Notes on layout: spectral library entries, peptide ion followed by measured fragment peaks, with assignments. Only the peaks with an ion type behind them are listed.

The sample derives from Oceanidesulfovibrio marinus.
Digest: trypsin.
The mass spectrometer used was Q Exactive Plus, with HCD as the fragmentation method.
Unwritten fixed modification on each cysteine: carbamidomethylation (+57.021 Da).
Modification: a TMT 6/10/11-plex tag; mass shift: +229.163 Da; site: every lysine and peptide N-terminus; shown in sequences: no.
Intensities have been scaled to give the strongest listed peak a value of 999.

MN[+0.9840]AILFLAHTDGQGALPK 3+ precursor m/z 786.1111
- 104.05 = 23 (Imm-M)
- 110.07 = 482 (Imm-H)
- 120.08 = 195 (Imm-F)
- 181.11 = 23 (internal-AH-CO)
- 209.10 = 45 (internal-AH)
- 211.14 = 15 (internal-LP)
- 230.17 = 159 (cleaved tag)
- 239.11 = 55 (internal-HT)
- 261.16 = 15 (internal-LF)
- 354.14 = 35 (internal-HTD)
- 361.21 = 26 (b1)
- 376.28 = 201 (y1)
- 425.18 = 20 (internal-AHTD)
- 473.33 = 999 (y2)
- 476.24 = 98 (b2)
- 547.27 = 54 (b3)
- 586.41 = 156 (y3)
- 617.84 = 86 (y10-H2O 2+)
- 621.35 = 100 (b9 2+)
- 626.85 = 151 (y10 2+)
- 653.86 = 16 (y11-NH3 2+)
- 657.45 = 69 (y4)
- 660.36 = 132 (b4)
- 662.36 = 45 (y11 2+)
- 671.87 = 110 (b10 2+)
- 714.47 = 206 (y5)
- 720.38 = 29 (b11-H2O 2+)
- 729.39 = 145 (b11 2+)
- 757.90 = 64 (b12 2+)
- 773.44 = 229 (b5)
- 780.10 = 217 (precursor-H2O 3+)
- 812.92 = 18 (b13-H2O 2+)
- 813.42 = 27 (b13-H2O 2+ 13C)
- 821.93 = 89 (b13 2+)
- 825.51 = 22 (y6-NH3)
- 841.43 = 19 (b14-H2O 2+)
- 842.53 = 23 (y6)
- 850.44 = 101 (b14 2+)
- 876.95 = 23 (b15-H2O 2+)
- 877.45 = 30 (b15-H2O 2+ 13C)
- 885.96 = 115 (b15 2+)
- 899.55 = 132 (y7)
- 920.51 = 248 (b6)
- 942.49 = 55 (b16 2+)
- 1014.58 = 106 (y8)
- 1033.60 = 142 (b7)
- 1104.63 = 225 (b8)
- 1115.63 = 115 (y9)
- 1252.69 = 33 (y10)
Probability correct: 99%

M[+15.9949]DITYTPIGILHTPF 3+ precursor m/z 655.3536
- 110.07 = 200 (Imm-H)
- 120.08 = 122 (Imm-F)
- 136.08 = 999 (Imm-Y)
- 171.11 = 37 (internal-IG)
- 183.15 = 410 (internal-PI-CO)
- 199.11 = 39 (internal-TP)
- 211.14 = 126 (internal-PI)
- 230.17 = 62 (cleaved tag)
- 237.12 = 96 (internal-TY-CO)
- 239.11 = 169 (internal-HT)
- 247.11 = 49 (internal-TY-H2O)
- 251.15 = 77 (internal-LH)
- 263.14 = 520 (y2)
- 265.12 = 99 (internal-TY)
- 268.16 = 105 (internal-PIG)
- 334.19 = 32 (internal-LHT-H2O)
- 352.20 = 133 (internal-LHT)
- 364.19 = 79 (y3)
- 381.25 = 67 (internal-PIGI)
- 421.25 = 68 (internal-GILH)
- 428.23 = 79 (b2-CH4SO)
- 465.28 = 25 (internal-ILHT)
- 483.23 = 122 (y4-H2O)
- 488.78 = 63 (y9-H2O 2+)
- 492.23 = 148 (b2)
- 497.79 = 66 (y9 2+)
- 501.24 = 57 (y4)
- 541.32 = 65 (b3-CH4SO)
- 596.32 = 55 (y5-H2O)
- 605.32 = 182 (b3)
- 631.39 = 114 (internal-PIGILH)
- 642.37 = 109 (b4-CH4SO)
- 688.35 = 281 (b4-H2O)
- 706.36 = 384 (b4)
- 766.42 = 121 (y7-H2O)
- 784.43 = 95 (y7)
- 805.43 = 83 (b5-CH4SO)
- 841.43 = 38 (a5)
- 851.42 = 42 (b5-H2O)
- 869.43 = 217 (b5)
- 879.50 = 41 (y8-H2O)
- 897.52 = 25 (y8)
- 906.48 = 88 (b6-CH4SO)
- 952.46 = 89 (b6-H2O)
- 970.47 = 130 (b6)
- 976.56 = 62 (y9-H2O)
- 994.57 = 95 (y9)
Probability correct: 99%

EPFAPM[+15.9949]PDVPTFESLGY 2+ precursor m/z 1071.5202
- 120.08 = 162 (Imm-F)
- 136.08 = 31 (Imm-Y)
- 182.08 = 56 (y1)
- 230.17 = 87 (cleaved tag)
- 239.10 = 141 (y2)
- 240.13 = 49 (internal-SLG-H2O)
- 258.14 = 41 (internal-SLG)
- 312.15 = 228 (internal-PDV)
- 328.16 = 212 (internal-PTF-H2O)
- 331.22 = 77 (a1)
- 346.14 = 126 (internal-FES-H2O)
- 346.18 = 129 (internal-PTF)
- 352.19 = 52 (y3)
- 359.21 = 383 (b1)
- 364.15 = 95 (internal-FES)
- 378.17 = 35 (internal-TFE)
- 421.21 = 29 (y4-H2O)
- 439.22 = 32 (y4)
- 456.26 = 30 (b2)
- 457.17 = 120 (internal-PM[+15.9949]PD)
- 475.22 = 426 (internal-PTFE)
- 556.24 = 117 (internal-PM[+15.9949]PDV)
- 560.25 = 30 (internal-PFAPM[+15.9949])
- 562.25 = 192 (internal-PTFES)
- 575.34 = 74 (a3)
- 603.33 = 257 (b3)
- 646.37 = 121 (a4)
- 657.32 = 163 (internal-PDVPTF)
- 674.37 = 999 (b4)
- 771.42 = 46 (b5)
- 854.46 = 150 (b6-CH4SO)
- 895.42 = 23 (y8-H2O)
- 913.43 = 146 (y8)
- 918.46 = 503 (b6)
- 1066.54 = 156 (b8-CH4SO)
- 1130.54 = 315 (b8)
- 1165.61 = 205 (b9-CH4SO)
- 1201.61 = 76 (a9)
- 1224.57 = 31 (y11)
- 1229.61 = 734 (b9)
- 1427.70 = 35 (b11)
Probability correct: 99%

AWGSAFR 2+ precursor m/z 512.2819
- 112.09 = 133 (Imm-R-NH3)
- 120.08 = 663 (Imm-F)
- 158.09 = 299 (y1-NH3)
- 159.09 = 67 (Imm-W)
- 175.12 = 999 (y1)
- 230.17 = 708 (cleaved tag)
- 273.21 = 131 (a1)
- 301.21 = 252 (b1)
- 305.16 = 180 (y2-NH3)
- 487.29 = 56 (b2)
- 503.27 = 119 (precursor-H2O 2+)
- 537.28 = 103 (y5)
- 544.31 = 67 (b3)
- 613.33 = 44 (b4-H2O)
- 631.34 = 242 (b4)
- 684.37 = 48 (b5-H2O)
- 723.36 = 187 (y6)
- 821.45 = 40 (a6)
- 849.44 = 107 (b6)
Probability correct: 95%

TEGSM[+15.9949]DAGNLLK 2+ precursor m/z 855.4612
- 230.17 = 91 (cleaved tag)
- 331.22 = 29 (b1)
- 376.28 = 93 (y1)
- 460.26 = 45 (b2)
- 489.36 = 29 (y2)
- 517.28 = 11 (b3)
- 773.51 = 15 (y5)
- 802.38 = 42 (b6-CH4SO)
- 823.46 = 999 (precursor-CH4SO 2+)
- 844.55 = 69 (y6)
- 846.45 = 30 (precursor-H2O 2+)
- 866.38 = 36 (b6)
- 1157.57 = 12 (b10-CH4SO)
- 1186.67 = 18 (y10-CH4SO)
- 1221.56 = 11 (b10)
- 1250.66 = 11 (y10)
- 1270.64 = 14 (b11-CH4SO)
Probability correct: 99%

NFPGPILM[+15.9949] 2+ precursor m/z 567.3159
- 102.06 = 16 (y1-CH4SO)
- 120.08 = 999 (Imm-F)
- 166.05 = 292 (y1)
- 215.14 = 69 (y2-CH4SO)
- 230.17 = 228 (cleaved tag)
- 279.14 = 184 (y2)
- 302.15 = 33 (internal-FPG)
- 344.21 = 46 (b1)
- 463.29 = 30 (a2)
- 491.28 = 126 (b2)
- 645.36 = 224 (b4)
- 827.50 = 92 (a6)
- 855.49 = 97 (b6)
- 968.58 = 18 (b7)
Probability correct: 99%